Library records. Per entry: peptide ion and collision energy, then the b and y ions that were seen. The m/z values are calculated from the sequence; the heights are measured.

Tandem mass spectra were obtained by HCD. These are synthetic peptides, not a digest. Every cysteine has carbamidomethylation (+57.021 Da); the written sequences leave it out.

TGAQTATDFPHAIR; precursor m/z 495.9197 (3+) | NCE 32
159.076:58% = b2+
175.119:11% = y1+
230.114:21% = b3+
248.653:21% = y4++
288.203:6% = y2+
297.180:33% = y5++
358.172:7% = b4+
359.240:20% = y3+
370.714:25% = y6++
428.227:9% = y7++
478.751:27% = y8++
496.299:26% = y4+
514.270:18% = y9++
564.793:17% = y10++
593.352:100% = y5+
628.823:1% = y11++
740.420:44% = y6+
855.447:29% = y7+
956.495:33% = y8+
1027.532:17% = y9+
1128.580:12% = y10+

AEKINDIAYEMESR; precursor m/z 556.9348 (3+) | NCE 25
175.119:4% = y1+
201.087:7% = b2+
261.621:4% = y4++
262.151:21% = y2+
326.142:2% = y5++
329.182:7% = b3+
336.172:19% = b6++
391.194:27% = y3+
392.714:11% = b7++
407.674:38% = y6++
428.232:9% = b8++
442.266:11% = b4+
443.192:5% = y7++
509.764:3% = b9++
522.234:94% = y4+
556.309:4% = b5+
574.285:3% = b10++
651.277:99% = y5+
671.336:89% = b6+
734.859:4% = y12++
784.420:30% = b7+
814.340:100% = y6+
855.457:55% = b8+
885.377:76% = y7+
1018.520:6% = b9+
1147.563:5% = b10+

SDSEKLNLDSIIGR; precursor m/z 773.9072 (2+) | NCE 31
175.119:7% = y1+
203.066:6% = b2+
232.140:42% = y2+
290.098:5% = b3+
345.224:24% = y3+
419.141:4% = b4+
458.309:8% = y4+
545.341:33% = y5+
547.236:2% = b5+
564.840:21% = y10++
629.362:7% = y11++
660.367:56% = y6+
672.878:24% = y12++
730.391:3% = y13++
773.452:100% = y7+
1002.474:8% = b9+
1089.506:3% = b10+
1128.674:23% = y10+
1202.590:7% = b11+
1257.716:5% = y11+
1315.674:7% = b12+
1344.748:2% = y12+

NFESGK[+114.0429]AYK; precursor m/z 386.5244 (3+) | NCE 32
147.113:90% = y1+
262.119:13% = b2+
310.176:75% = y2+
312.179:23% = y4++
381.213:100% = y3+
384.206:15% = y6++
391.161:9% = b3+
623.351:31% = y4+
680.373:20% = y5+
767.405:35% = y6+
896.447:5% = y7+

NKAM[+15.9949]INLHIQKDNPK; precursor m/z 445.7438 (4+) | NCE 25
147.113:10% = y1+
231.112:12% = b4++
244.166:10% = y2+
314.182:44% = b3+
327.182:5% = y8+++
358.208:8% = y3+
364.877:3% = y9+++
402.891:8% = y10+++
421.740:9% = y7++
440.586:6% = y11+++
461.218:32% = b4+
473.235:6% = y4+
489.598:24% = y12+++
490.270:35% = y8++
513.277:10% = y13+++
546.812:44% = y9++
555.975:80% = y14+++
574.302:7% = b5+
601.330:10% = y5+
603.833:88% = y10++
660.375:100% = y11++
711.880:4% = b12++
729.389:8% = y6+
733.893:12% = y12++
769.411:8% = y13++
842.473:10% = y7+

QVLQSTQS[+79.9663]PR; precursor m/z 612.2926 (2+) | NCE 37
175.119:39% = y1+
228.134:34% = b2+
272.172:100% = y2+
341.218:16% = b3+
755.308:14% = y6+
996.451:10% = y8+

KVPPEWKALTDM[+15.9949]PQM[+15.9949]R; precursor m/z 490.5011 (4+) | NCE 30
175.119:8% = y1+
228.171:22% = b2+
274.136:54% = y4++
276.163:2% = b5++
322.154:13% = y2+
325.223:6% = b3+
347.654:6% = y5++
422.276:3% = b4+
450.213:11% = y3+
468.769:3% = b8++
471.580:2% = b12+++
512.234:4% = y8++
513.243:1% = y12+++
525.311:5% = b9++
545.594:3% = y13+++
547.266:100% = y4+
575.835:2% = b10++
577.945:12% = y14+++
611.800:4% = y10++
633.348:38% = b11++
694.301:1% = y5+
706.866:2% = b12++
737.398:3% = b6+
817.887:2% = y13++

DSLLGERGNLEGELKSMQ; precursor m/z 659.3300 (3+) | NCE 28
147.076:100% = y1+
203.066:15% = b2+
278.117:6% = y2+
316.150:30% = b3+
429.234:10% = b4+
493.244:12% = y4+
528.278:10% = b10++
606.328:6% = y5+
745.867:11% = y13++
774.378:92% = y14++
792.392:25% = y7+
806.420:6% = b15++
830.920:56% = y15++
849.936:7% = b16++
887.462:12% = y16++
921.435:7% = y8+
942.464:14% = b9+
1055.548:10% = b10+